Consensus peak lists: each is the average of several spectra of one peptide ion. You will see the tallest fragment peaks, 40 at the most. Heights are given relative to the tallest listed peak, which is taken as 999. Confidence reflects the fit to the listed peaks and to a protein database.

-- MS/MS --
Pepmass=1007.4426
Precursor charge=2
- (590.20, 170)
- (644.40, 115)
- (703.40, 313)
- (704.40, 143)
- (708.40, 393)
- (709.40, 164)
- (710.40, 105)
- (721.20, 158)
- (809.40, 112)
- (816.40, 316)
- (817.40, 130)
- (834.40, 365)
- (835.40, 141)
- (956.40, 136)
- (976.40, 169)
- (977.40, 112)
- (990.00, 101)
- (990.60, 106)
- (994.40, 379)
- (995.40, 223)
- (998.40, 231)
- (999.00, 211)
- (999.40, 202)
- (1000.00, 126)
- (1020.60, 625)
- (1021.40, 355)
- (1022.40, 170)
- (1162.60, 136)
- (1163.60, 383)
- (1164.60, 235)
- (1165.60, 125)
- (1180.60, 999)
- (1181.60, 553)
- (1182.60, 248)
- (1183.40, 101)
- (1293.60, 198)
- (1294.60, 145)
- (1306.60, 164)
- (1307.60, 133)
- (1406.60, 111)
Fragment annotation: 708.40 [y6], 809.40 [y7], 1020.60 [y9], 1180.60 [y10], 1293.60 [y11], 1406.60 [y12], 721.20 [b6], 834.40 [b7], 994.40 [b8], 1306.60 [b11], 590.20 [b5-H2O], 703.40 [b6-H2O], 816.40 [b7-H2O], 976.40 [b8-H2O], 998.40 [precursor-H2O²⁺], 704.40 [b6-H2O 13C], 709.40 [y6 13C], 817.40 [b7-H2O 13C], 835.40 [b7 13C], 977.40 [b8-H2O 13C], 995.40 [b8 13C], 1021.40 [y9 13C], 1181.60 [y10 13C], 1294.60 [y11 13C], 1307.60 [b11 13C]
Best match: SEDFELIC[Carbamidomethyl]PNTPDTTM[Oxidation]K
Certainty: 90%
Close rivals: none
Mods: carbamidomethylation on C8 and oxidation on M16 | Molecular formula: C84H132N20O33S2 | Calculated monoisotopic mass: 2012.8707 Da

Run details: The sample material stems from Danio rerio. Peptide fragmentation: CID. MS2 resolution: low (0.5 m/z tolerance).